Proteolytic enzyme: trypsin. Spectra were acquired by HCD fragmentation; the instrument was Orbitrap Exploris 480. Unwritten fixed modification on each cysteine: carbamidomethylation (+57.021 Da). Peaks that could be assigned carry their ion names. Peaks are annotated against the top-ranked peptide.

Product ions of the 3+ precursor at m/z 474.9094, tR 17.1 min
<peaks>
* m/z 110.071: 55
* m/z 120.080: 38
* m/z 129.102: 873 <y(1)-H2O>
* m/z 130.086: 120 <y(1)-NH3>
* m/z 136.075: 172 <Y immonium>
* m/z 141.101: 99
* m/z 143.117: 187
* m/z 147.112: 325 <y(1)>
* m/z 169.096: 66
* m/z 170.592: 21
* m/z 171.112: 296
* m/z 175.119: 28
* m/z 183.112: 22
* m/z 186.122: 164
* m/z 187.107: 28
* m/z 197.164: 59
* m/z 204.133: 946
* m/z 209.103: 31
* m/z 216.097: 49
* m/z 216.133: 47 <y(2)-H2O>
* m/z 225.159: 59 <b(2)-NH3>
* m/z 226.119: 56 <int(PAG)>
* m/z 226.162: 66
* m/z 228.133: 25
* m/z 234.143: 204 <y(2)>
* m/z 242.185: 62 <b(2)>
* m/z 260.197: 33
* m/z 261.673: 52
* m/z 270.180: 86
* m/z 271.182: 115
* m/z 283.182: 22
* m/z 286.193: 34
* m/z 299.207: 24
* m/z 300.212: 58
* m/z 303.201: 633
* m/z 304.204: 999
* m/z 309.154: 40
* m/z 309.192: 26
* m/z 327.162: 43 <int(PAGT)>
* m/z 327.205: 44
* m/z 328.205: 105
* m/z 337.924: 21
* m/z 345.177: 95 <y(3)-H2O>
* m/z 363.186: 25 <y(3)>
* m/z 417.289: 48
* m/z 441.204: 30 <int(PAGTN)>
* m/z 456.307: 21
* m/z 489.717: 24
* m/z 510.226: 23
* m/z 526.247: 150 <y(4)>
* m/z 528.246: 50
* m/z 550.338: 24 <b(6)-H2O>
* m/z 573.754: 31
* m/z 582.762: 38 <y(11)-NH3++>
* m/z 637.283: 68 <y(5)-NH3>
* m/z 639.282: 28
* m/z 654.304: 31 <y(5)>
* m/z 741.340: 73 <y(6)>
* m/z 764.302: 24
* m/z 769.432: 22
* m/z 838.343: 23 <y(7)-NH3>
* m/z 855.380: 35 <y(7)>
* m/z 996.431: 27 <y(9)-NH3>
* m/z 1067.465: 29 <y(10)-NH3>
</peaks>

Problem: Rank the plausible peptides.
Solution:
1. KIPAGTNSQYESK (high)

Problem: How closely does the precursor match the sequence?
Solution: Compared with the calculated m/z (474.9123), the error amounts to -6.1 ppm.

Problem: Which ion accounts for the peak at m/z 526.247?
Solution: m/z 526.247 is identified as y(4), representing the last 4 residues (YESK), charge 1+.

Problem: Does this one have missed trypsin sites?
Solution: 1 altogether: after K1.